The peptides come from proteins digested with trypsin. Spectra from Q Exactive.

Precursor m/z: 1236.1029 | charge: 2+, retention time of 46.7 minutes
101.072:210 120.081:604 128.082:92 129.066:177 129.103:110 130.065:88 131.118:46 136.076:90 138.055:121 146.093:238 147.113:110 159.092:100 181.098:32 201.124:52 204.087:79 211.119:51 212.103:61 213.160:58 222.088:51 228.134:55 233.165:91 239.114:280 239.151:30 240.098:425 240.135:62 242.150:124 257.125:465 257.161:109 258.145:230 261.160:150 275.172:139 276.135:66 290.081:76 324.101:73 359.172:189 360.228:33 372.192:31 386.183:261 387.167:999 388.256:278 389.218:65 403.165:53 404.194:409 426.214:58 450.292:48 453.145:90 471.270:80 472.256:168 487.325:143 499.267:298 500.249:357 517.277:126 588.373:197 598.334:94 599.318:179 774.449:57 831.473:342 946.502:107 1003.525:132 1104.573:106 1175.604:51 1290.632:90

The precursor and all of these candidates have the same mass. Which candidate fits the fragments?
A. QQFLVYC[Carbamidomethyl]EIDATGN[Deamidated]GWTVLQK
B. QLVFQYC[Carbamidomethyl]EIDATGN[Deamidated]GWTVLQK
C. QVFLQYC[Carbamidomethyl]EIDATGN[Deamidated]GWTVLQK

Which one? A, QQFLVYC[Carbamidomethyl]EIDATGN[Deamidated]GWTVLQK.

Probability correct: 99%
Peak identities:
- 101.072: a1
- 120.081: immonium F
- 129.103: y1-18
- 136.076: immonium Y
- 147.113: y1
- 159.092: immonium W
- 201.124: TV internal
- 213.160: LV internal
- 233.165: FL-28 internal
- 239.114: b2-18
- 240.098: b2-17
- 242.150: LQ internal
- 257.125: b2
- 257.161: y2-18
- 258.145: y2-17
- 261.160: FL internal
- 275.172: y2
- 276.135: QF internal
- 290.081: C[Carbamidomethyl]E internal
- 324.101: YC[Carbamidomethyl] internal
- 360.228: FLV internal
- 386.183: b3-18
- 387.167: b3-17
- 388.256: y3
- 389.218: QFL internal
- 403.165: C[Carbamidomethyl]EI internal
- 404.194: b3
- 453.145: YC[Carbamidomethyl]E internal
- 487.325: y4
- 499.267: b4-18
- 500.249: b4-17
- 517.277: b4
- 588.373: y5
- 598.334: b5-18
- 599.318: b5-17
- 774.449: y6
- 831.473: y7
- 946.502: y8
- 1003.525: y9
- 1104.573: y10
- 1175.604: y11
- 1290.632: y12